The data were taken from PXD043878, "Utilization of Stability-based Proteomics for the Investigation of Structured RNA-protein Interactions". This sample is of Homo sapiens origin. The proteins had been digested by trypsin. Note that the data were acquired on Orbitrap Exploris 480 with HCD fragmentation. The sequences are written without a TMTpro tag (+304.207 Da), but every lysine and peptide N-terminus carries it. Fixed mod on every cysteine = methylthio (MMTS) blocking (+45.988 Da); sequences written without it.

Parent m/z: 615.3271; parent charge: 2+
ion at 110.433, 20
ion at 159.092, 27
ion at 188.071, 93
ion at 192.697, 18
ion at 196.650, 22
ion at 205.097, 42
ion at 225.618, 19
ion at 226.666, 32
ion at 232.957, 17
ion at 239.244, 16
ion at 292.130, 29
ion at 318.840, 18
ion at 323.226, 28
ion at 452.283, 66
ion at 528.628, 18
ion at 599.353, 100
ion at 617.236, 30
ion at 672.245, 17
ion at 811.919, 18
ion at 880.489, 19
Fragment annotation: 159.092 [Imm-W]; 205.097 [y1]; 292.130 [y2]; 452.283 [b1]; 599.353 [b2]
Putative IDs:
- FFPLESW [98%]
Modifications: only the fixed ones; Chemical formula: C56[13C]7H85N9[15N]2O14; Calculated mass: 1228.6453 Da; Intensity explained: 41%; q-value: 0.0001; Protein: D-dopachrome decarboxylase (DDT, P30046); Protein's organism: Homo sapiens; Peptide ends: one end was not made by the enzyme